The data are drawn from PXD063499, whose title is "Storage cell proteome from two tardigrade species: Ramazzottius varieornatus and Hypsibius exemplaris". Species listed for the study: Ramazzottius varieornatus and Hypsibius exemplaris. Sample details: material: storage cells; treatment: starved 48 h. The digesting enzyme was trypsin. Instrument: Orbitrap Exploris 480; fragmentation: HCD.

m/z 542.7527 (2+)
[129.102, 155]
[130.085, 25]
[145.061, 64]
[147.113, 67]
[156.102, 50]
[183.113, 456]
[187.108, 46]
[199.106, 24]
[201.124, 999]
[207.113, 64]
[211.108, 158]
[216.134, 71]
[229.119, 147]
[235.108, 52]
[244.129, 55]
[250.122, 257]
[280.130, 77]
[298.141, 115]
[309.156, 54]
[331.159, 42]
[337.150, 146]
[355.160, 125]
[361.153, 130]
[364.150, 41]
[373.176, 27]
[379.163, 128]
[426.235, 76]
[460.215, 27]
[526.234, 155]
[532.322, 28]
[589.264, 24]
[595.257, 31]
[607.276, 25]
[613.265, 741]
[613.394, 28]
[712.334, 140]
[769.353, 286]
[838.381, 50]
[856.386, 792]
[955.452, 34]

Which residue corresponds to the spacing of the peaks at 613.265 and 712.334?
Subtraction gives 99.069, which matches the residue mass of valine (V) (99.068).

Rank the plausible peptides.
EVSGVSFECK
Est. probability: 99%

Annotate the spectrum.
129.102 [y1-H2O]; 130.085 [y1-NH3]; 145.061 [internal SG]; 147.113 [y1]; 187.108 [internal VS]; 201.124 [a2]; 207.113 [internal SF-CO]; 211.108 [b2-H2O]; 229.119 [b2]; 235.108 [internal SF]; 244.129 [internal VSG]; 250.122 [y2]; 298.141 [b3-H2O]; 331.159 [internal SGVS]; 355.160 [b4-H2O]; 361.153 [y3-H2O]; 364.150 [internal SFE]; 373.176 [b4]; 379.163 [y3]; 526.234 [y4]; 595.257 [y5-H2O]; 613.265 [y5]; 712.334 [y6]; 769.353 [y7]; 838.381 [y8-H2O]; 856.386 [y8]; 955.452 [y9]

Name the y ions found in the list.
y1, y2, y3, y4, y5, y6, y7, y8 and y9.

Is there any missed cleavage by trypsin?
No.

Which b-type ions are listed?
b2 and b4.

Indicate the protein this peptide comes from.
SRCR domain-containing protein (RvY_05618-1, A0A1D1UVN0, Ramazzottius varieornatus), residues 120 to 129.